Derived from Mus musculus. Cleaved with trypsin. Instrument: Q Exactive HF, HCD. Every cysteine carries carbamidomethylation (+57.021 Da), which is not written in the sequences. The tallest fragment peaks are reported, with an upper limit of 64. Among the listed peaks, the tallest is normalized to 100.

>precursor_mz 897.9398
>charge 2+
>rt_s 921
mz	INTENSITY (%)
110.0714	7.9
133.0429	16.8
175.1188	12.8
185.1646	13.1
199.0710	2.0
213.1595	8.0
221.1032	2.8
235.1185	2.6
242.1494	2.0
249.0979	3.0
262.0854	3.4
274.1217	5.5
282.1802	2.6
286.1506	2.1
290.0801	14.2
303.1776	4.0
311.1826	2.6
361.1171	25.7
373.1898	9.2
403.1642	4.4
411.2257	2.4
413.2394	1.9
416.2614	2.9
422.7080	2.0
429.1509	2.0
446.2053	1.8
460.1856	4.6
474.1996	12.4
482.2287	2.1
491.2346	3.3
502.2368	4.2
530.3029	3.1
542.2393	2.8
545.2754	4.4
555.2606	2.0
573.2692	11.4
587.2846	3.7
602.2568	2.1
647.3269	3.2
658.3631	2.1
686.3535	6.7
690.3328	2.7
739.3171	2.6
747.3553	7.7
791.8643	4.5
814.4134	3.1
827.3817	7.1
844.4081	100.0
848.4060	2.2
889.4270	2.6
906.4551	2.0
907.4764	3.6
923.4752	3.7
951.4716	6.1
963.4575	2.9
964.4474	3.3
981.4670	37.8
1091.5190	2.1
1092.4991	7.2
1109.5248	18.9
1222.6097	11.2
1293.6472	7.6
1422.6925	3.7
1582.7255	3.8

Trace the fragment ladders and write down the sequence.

In neutral form, the 2+ precursor at m/z 897.9398 has a mass of 1793.865 Da.

The y ions, taken from the C-terminus, build up from water plus a proton (19.018):
y1 175.1188: +156.1010 = R
y2 303.1776: +128.0588 = Q
y3 416.2614: +113.0838 = L/I
y4 530.3029: +114.0415 = N
y5 690.3328: +160.0299 = C(+57.02)
y6 747.3553: +57.0225 = G
y7 844.4081: +97.0528 = P
y8 981.4670: +137.0589 = H
y9 1109.5248: +128.0578 = Q
y10 1222.6097: +113.0849 = L/I
y11 1293.6472: +71.0375 = A
y12 1422.6925: +129.0453 = E
y13 1582.7255: +160.0330 = C(+57.02)
Remainder from the last y ion to MH+: 212.15 = maybe L/I + V; order not shown

b-ion ladder, read starting at the N-terminus, from a single proton (1.007):
b2 213.1595: +212.1522 = maybe L/I + V; order not shown
b3 373.1898: +160.0303 = C(+57.02)
b4 502.2368: +129.0470 = E
b5 573.2692: +71.0324 = A
b6 686.3535: +113.0843 = L/I
b7 814.4134: +128.0599 = Q
b8 951.4716: +137.0582 = H

The steps fix [212.1522 Da]CEALQHPGCNLQR, where a mass stands for residues that they leave open. Read L as L or I.

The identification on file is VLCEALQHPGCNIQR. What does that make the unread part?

212.1522 = VL (calculated 212.152)
The whole peptide comes to 1793.867 Da, against 1793.865 measured.

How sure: almost certain, 99%
Marked peaks: {"y1": 175.1188, "y2": 303.1776, "y3": 416.2614, "y4": 530.3029, "y5": 690.3328, "y6": 747.3553, "y7": 844.4081, "y7^2+": 422.7080, "y8": 981.4670, "y8^2+": 491.2346, "y9": 1109.5248, "y9^2+": 555.2606, "y10": 1222.6097, "y11": 1293.6472, "y11^2+": 647.3269, "y12": 1422.6925, "y13": 1582.7255, "y13^2+": 791.8643, "y14^2+": 848.4060, "b2": 213.1595, "b3": 373.1898, "b4": 502.2368, "b5": 573.2692, "b6": 686.3535, "b7": 814.4134, "b8": 951.4716, "y2-17": 286.1506, "y7-17": 827.3817, "y8-17": 964.4474, "y9-17": 1092.4991, "a2": 185.1646, "a5": 545.2754, "a6": 658.3631, "a8": 923.4752, "precursor-17^2+": 889.4270, "int HP": 235.1185, "int LQ": 242.1494, "int CE-28": 262.0854, "int LC": 274.1217, "int CE": 290.0801, "int CEA": 361.1171, "int LCE": 403.1642, "int LCEA": 474.1996, "int PGCNI": 542.2393, "H immonium": 110.0714, "C(cam) immonium": 133.0429}